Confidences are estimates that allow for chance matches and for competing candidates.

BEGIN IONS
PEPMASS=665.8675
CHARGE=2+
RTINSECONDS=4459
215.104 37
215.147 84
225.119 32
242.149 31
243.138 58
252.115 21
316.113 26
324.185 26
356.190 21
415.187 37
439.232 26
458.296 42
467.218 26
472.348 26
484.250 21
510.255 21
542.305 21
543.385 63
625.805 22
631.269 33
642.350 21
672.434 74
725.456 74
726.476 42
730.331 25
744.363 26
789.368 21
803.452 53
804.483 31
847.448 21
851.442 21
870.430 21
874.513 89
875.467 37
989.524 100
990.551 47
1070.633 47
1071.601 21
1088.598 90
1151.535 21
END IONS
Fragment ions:
472.348 y4
543.385 y5
672.434 y6
874.513 y8
989.524 y9
1088.598 y10
243.138 b2
225.119 b2-H2O
510.255 b5-H2O
First choice: ELVDAMEALLVK (0.99)
Mods: none; Elemental formula: C59H103N13O19S; Theoretical neutral mass: 1329.7214 Da; Precursor error: -0.7 ppm; Bonds covered: 6 of 11; Precursor neutral mass: 1329.720 Da; Stretches of unproven order: E1-L2, A5-M6, L9-K12

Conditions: Species sampled: Oncorhynchus mykiss. Experimental condition: material: posterior intestinal mucosa; treatment: mock exposure (sterile tryptic soya broth); time: 3 days post exposure; extract: FASP tryptic digest. Enzyme: trypsin. Measured on TripleTOF 5600.